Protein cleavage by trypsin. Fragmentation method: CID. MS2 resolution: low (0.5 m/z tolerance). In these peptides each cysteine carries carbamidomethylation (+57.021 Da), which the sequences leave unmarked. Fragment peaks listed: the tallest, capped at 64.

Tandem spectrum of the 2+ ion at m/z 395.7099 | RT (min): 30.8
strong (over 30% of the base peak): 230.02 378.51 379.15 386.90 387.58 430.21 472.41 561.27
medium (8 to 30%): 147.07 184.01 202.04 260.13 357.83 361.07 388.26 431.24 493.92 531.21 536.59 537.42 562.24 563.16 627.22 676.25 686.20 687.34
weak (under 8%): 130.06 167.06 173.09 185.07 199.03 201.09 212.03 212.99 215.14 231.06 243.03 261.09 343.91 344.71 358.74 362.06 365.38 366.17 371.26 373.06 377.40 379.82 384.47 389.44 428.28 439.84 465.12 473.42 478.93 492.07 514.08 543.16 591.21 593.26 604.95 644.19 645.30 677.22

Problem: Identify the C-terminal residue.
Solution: That is lysine (K).

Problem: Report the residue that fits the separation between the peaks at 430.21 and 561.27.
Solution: They sit 131.06 apart, and that matches methionine (M) (residue mass 131.04).

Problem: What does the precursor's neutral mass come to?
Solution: Multiplying (m/z − 1.00728) by 2 gives a neutral mass of 789.405 Da.

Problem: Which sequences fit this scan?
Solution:
1) NDMGILK (prob. 99%)

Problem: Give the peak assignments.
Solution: y1 147.07, y2 260.13, y4 430.21, y5 561.27, y6 676.25, b2 230.02, b3 361.07, b5 531.21, b6 644.19, y1-NH3 130.06, b2-H2O 212.03, b5-NH3 514.08, b6-NH3 627.22, a2 202.04, precursor-H2O^2+ 386.90, precursor-NH3^2+ 387.58, b3 isotope 362.06, y4 isotope 431.24, y5 isotope 562.24, y6 isotope 677.22

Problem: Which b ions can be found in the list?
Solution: b2, b3, b5 and b6.

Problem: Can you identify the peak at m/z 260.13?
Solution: m/z 260.13 = y2; the last 2 residues (LK), charge 1+.

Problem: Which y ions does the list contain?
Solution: y1, y2, y4, y5 and y6.

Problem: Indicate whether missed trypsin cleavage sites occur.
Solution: No.